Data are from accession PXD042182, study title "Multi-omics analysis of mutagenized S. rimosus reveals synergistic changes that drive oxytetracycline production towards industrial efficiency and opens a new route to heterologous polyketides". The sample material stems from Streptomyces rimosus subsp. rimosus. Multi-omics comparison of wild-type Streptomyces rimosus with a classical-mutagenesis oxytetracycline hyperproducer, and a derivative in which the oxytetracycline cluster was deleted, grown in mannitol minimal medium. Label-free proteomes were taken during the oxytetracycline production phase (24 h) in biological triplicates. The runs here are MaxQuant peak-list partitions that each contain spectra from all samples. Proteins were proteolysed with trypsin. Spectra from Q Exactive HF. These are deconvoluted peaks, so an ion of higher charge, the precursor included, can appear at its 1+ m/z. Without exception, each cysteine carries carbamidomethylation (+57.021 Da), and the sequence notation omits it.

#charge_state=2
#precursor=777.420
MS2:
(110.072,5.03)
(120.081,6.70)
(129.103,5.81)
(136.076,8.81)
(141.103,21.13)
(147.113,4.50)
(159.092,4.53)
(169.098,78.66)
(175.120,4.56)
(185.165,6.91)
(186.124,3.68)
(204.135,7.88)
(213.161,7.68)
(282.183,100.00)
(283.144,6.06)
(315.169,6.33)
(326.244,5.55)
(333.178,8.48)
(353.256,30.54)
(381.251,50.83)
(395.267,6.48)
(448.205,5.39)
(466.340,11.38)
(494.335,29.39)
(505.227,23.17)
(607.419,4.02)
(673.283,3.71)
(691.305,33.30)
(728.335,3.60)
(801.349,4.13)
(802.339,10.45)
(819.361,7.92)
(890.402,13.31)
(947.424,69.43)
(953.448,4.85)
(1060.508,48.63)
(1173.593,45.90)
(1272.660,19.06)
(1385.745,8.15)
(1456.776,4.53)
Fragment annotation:
147.113 → y1
204.135 → y2
333.178 → y3
448.205 → y4
505.227 → y5
691.305 → y6
819.361 → y7
890.402 → y8
947.424 → y9
1060.508 → y10
1173.593 → y11
1272.660 → y12
1385.745 → y13
1456.776 → y14
169.098 → b2
282.183 → b3
381.251 → b4
494.335 → b5
607.419 → b6
129.103 → y1-18
186.124 → y2-18
315.169 → y3-18
801.349 → y7-18
802.339 → y7-17
141.103 → a2
353.256 → a4
466.340 → a5
185.165 → internal-LV-28
213.161 → internal-LV
326.244 → internal-LVL
159.092 → imm(W)
Shortlist:
* PALVLLGAQWGDEGK	high, 99%
Modifications: none
Formula: C71H112N18O21
Monoisotopic mass: 1552.8249 Da
Explained intensity: 93%
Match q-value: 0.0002
Source protein: Adenylosuccinate synthetase (purA2, A0ABY3Z3R6)
Residues: 2-16
Protein's organism: Streptomyces rimosus
Precursor neutral mass: 1552.825 Da
Order taken from the database: none